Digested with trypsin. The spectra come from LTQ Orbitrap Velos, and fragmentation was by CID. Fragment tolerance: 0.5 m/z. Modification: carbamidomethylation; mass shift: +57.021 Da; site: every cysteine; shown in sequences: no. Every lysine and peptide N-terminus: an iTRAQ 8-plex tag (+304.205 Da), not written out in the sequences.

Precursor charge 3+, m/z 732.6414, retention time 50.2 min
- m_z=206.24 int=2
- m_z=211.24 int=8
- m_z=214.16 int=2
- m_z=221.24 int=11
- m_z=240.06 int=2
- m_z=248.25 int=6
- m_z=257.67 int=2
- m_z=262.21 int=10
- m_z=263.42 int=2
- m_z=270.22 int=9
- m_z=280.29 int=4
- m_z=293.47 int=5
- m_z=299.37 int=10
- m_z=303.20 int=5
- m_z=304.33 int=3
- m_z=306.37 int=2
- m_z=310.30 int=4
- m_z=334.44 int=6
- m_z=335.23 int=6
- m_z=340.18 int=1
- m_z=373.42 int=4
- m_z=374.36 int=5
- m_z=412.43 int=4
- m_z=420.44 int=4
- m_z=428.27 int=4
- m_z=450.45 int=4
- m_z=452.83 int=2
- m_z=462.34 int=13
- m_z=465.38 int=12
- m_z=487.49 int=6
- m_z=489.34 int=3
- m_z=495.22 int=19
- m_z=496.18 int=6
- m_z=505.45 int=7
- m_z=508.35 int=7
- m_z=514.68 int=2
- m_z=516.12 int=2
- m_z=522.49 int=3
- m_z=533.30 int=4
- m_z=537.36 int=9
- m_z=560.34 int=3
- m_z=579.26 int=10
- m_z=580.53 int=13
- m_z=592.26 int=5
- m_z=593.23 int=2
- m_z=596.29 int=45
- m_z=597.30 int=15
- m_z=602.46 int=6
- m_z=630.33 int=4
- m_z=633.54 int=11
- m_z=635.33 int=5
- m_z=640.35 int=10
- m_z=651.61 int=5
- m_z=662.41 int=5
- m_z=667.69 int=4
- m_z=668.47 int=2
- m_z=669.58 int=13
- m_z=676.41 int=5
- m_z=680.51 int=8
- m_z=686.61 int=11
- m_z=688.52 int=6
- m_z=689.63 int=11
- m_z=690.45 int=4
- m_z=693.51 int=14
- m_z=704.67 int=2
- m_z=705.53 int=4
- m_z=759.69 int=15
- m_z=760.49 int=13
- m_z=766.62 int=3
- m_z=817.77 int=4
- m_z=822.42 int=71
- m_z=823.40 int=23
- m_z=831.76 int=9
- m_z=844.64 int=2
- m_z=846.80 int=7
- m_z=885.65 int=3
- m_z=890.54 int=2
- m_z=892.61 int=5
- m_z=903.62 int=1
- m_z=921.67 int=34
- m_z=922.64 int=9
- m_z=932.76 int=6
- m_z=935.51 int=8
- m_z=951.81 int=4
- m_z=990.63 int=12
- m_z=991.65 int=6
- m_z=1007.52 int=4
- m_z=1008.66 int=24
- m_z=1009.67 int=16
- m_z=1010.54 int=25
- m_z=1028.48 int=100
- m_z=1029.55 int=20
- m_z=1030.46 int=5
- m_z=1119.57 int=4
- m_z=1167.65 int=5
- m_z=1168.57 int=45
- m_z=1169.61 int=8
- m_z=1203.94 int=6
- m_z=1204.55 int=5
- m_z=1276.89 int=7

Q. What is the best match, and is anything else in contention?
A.
  CDLEVSCPDGYTCCR (0.99)

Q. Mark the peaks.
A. y8 1028.48 | b4 822.42 | b7 1168.57 | y4 596.29 | b5 921.67 | y8-H2O 1010.54 | b6 1008.66 | b4 isotope 823.40 | y8 isotope 1029.55 | y3 495.22 | b6 isotope 1009.67 | y4 isotope 597.30 | b3 693.51 | b2 580.53 | b6-H2O 990.63 | b1 465.38 | b8²⁺ 633.54 | y4-NH3 579.26 | b5 isotope 922.64 | b7 isotope 1169.61 | y2 335.23 | y3 isotope 496.18 | b6-H2O isotope 991.65